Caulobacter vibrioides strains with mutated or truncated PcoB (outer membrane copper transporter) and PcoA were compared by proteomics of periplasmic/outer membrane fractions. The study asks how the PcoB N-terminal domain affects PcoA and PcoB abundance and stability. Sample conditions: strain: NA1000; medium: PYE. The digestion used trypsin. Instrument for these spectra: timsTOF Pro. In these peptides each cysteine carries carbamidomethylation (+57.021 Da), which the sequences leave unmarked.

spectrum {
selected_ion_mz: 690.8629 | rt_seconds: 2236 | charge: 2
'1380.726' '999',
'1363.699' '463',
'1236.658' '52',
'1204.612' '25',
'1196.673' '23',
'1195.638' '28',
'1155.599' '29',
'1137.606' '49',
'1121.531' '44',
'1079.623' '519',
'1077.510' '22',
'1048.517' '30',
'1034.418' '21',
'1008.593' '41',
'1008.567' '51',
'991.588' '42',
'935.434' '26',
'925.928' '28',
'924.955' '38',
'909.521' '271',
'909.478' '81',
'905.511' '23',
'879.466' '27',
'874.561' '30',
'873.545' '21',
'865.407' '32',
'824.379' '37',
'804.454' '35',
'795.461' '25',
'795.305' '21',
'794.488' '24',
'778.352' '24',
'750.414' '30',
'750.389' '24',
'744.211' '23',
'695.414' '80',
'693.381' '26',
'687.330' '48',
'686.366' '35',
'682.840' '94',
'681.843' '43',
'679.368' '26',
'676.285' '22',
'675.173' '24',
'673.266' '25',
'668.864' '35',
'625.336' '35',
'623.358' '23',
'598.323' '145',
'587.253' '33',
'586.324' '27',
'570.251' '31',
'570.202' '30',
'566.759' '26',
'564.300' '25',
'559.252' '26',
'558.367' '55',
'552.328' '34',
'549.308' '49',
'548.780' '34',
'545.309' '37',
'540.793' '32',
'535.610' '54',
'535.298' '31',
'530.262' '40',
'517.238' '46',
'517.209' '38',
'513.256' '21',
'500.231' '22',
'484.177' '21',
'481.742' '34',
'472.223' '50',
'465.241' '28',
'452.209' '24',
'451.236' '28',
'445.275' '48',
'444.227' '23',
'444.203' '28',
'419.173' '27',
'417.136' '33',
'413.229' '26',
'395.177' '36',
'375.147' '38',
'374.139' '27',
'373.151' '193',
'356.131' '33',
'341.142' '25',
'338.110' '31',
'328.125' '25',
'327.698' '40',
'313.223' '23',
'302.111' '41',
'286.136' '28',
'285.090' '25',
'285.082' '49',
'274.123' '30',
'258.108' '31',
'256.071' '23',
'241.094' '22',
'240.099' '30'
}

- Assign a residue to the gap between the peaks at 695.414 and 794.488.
  Gap of 99.074 observed, consistent with residue mass 99.068 for valine (V).

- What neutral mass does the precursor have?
  Subtract 1.00728 from the m/z and multiply the result by 2: 1379.711 Da.

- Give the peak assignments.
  {"parent": 1380.73, "y10": 1079.62, "y8": 909.52, "b3": 373.15, "y6": 695.41, "y5": 558.37, "b4": 472.22, "y4": 445.28, "b9-NH3++": 517.24, "b10": 1121.53, "b2": 302.11, "y9": 1008.59, "b5": 587.25, "a2": 274.12, "a5": 559.25, "y7": 794.49, "y3-H2O": 313.22, "a4": 444.23}

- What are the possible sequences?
  1. WDAVDVHLNALK (99%)

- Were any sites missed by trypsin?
  None present.